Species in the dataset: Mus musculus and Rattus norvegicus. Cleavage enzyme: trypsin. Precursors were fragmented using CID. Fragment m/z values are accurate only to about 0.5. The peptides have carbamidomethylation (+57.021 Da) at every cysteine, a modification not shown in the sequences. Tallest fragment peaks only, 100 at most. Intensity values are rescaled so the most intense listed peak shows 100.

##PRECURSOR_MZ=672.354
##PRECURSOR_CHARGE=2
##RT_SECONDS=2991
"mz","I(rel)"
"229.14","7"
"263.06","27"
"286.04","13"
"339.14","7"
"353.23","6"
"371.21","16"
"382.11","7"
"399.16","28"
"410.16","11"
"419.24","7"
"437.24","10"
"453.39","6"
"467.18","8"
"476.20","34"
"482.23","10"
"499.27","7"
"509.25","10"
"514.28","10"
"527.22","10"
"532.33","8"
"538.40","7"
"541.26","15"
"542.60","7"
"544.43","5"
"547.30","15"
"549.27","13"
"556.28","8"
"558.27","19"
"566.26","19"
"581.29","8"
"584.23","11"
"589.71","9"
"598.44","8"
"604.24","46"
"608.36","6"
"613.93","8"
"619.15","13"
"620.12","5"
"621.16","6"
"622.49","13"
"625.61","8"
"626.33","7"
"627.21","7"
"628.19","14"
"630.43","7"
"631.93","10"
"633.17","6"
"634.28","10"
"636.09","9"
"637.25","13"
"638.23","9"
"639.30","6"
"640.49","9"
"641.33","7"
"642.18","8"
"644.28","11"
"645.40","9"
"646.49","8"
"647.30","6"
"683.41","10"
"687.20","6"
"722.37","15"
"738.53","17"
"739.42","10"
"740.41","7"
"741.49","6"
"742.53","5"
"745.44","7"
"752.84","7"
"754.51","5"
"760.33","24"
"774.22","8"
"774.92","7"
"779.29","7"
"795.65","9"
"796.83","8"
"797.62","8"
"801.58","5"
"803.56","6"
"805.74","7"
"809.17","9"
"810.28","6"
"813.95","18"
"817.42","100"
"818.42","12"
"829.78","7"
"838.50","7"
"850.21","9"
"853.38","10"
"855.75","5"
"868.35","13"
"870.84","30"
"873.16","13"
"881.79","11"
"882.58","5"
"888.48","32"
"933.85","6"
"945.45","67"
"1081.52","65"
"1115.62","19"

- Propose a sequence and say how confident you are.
  VEGLGAGVGGAGRPF [99%]

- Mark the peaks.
  b2 at 229.14, y2 at 263.06, b3 at 286.04, a4 at 371.21, b4 at 399.16, y3 at 419.24, y4 at 476.20, a6 at 499.27, b6-H2O at 509.25, b6 at 527.22, y5 at 547.30, a7 at 556.28, y13++ at 558.27, b7-H2O at 566.26, b7 at 584.23, y6 at 604.24, y7-NH3 at 644.28, b8 at 683.41, b9-H2O at 722.37, y8 at 760.33, b10-H2O at 779.29, y9 at 817.42, y9 13C at 818.42, b11 at 868.35, y10 at 888.48, y11 at 945.45, b13 at 1081.52, y13 at 1115.62

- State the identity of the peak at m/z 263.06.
  m/z 263.06 is assigned as y2, that is, the last 2 residues (PF), charge 1+.

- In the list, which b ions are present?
  b2, b3, b4, b6, b7, b8, b11 and b13.

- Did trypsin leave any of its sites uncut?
  Missed sites: 0.